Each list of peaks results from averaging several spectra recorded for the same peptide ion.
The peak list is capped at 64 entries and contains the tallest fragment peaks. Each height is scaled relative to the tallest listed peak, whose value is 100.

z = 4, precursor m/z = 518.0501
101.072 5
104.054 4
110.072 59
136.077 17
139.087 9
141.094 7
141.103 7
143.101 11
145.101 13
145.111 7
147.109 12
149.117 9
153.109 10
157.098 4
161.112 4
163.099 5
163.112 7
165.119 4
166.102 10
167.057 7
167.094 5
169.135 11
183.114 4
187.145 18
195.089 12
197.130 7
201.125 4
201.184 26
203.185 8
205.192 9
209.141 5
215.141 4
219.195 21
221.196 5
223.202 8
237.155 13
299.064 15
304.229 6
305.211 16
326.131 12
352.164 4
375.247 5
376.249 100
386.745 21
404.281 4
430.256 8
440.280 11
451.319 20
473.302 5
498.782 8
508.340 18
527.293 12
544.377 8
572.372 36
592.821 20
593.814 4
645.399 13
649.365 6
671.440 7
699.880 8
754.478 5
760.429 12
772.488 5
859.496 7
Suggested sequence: [iTRAQ8plex]-APVVTIMGHVDHGK[iTRAQ8plex] [high]
Modifications: an iTRAQ 8-plex tag on the N-terminus and an iTRAQ 8-plex tag on K14
Matched intensity: 57%
Bond coverage: 12 of 13
Protein: Translation initiation factor IF-2 (infB, P0A705)
Location: 391-404
Organism: Escherichia coli
Residues whose order the peaks leave open: I6-M7
Fragment ions: 104.05 -> M immonium | 110.07 -> H immonium | 167.09 -> internal GH-CO | 169.14 -> internal PV-CO | 183.11 -> internal VT-H2O | 187.15 -> internal TI-CO | 195.09 -> internal GH | 197.13 -> internal PV | 201.13 -> internal VT | 215.14 -> internal TI | 305.21 -> tag ion | 326.13 -> internal MGH | 352.16 -> internal HVD | 376.25 -> b1 | 430.26 -> y5 2+ | 451.32 -> y1 | 473.30 -> b2 | 498.78 -> y6 2+ | 508.34 -> y2 | 527.29 -> y7 2+ | 544.38 -> a3 | 572.37 -> b3 | 645.40 -> y3 | 671.44 -> b4 | 699.88 -> y10 2+ | 754.48 -> b5-H2O | 760.43 -> y4 | 772.49 -> b5 | 859.50 -> y5

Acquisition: This one is from Escherichia coli. MS/MS fragmentation: HCD.